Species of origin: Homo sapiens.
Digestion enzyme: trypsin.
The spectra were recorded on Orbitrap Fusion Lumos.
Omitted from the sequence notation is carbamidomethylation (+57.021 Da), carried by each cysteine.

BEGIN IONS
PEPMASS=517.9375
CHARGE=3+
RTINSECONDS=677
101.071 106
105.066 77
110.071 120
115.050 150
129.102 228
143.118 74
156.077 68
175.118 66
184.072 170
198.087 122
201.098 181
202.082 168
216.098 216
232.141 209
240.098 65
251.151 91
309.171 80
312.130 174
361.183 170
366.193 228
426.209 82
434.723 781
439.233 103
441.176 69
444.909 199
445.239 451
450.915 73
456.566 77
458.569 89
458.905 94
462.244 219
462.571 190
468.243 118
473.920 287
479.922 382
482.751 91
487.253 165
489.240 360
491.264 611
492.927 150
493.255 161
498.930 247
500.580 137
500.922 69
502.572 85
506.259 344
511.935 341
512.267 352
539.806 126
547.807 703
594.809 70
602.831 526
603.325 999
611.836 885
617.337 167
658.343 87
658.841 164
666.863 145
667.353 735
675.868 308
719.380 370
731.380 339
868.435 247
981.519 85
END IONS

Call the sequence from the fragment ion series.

The precursor ion at m/z 517.9375 carries charge 3+, so its neutral mass is 1550.791 Da.

Beginning at water plus a proton (19.018), read the y ions from the C-terminus:
y1 175.118: +156.100 = R
y2 232.141: +57.023 = G
y3 361.183: +129.042 = E
y4 489.240: +128.057 = Q
y5 617.337: +128.097 = K
y6 731.380: +114.043 = N
y7 868.435: +137.055 = H
y8 981.519: +113.084 = L/I
Subtract the last y ion from the whole peptide (MH+): 570.28 = an unread stretch

b ladder (N-terminus first), start = proton (1.007):
b? 115.050: +114.043 = perhaps N, or G + G
b? 202.082: +87.032 = S

Joining the ladders at b 202.082 and y 981.519: 369.20 = an unread stretch

Partial sequence: <gap 114.043>S<gap 369.20>LHNKQEGR. L is written for L/I.

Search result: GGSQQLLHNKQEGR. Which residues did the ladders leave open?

GG accounts for the 114.043 gap (calc. 114.043).
QQL accounts for the 369.20 gap (calc. 369.201).
Whole peptide: calculated 1550.791 Da, measured 1550.791.

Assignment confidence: 0.99
Fragment matches: imm. Q at 101.071 | imm. H at 110.071 | b2 at 115.050 | y1 at 175.118 | b3-18 at 184.072 | int. SQ-18 at 198.087 | b3 at 202.082 | int. SQ at 216.098 | y2 at 232.141 | int. LH at 251.151 | y5^2+ at 309.171 | b4-18 at 312.130 | y3 at 361.183 | y6^2+ at 366.193 | y7-17^2+ at 426.209 | y7^2+ at 434.723 | b5-17 at 441.176 | y11^3+ at 450.915 | b9^2+ at 468.243 | y12^3+ at 479.922 | y8-17^2+ at 482.751 | y4 at 489.240 | y8^2+ at 491.264 | y13^3+ at 498.930 | parent-18^3+ at 511.935 | parent-17^3+ at 512.267 | y9^2+ at 547.807 | y10-18^2+ at 602.831 | y10-17^2+ at 603.325 | y10^2+ at 611.836 | y5 at 617.337 | y11-18^2+ at 666.863 | y11^2+ at 675.868 | y12^2+ at 719.380 | y6 at 731.380 | y7 at 868.435 | y8 at 981.519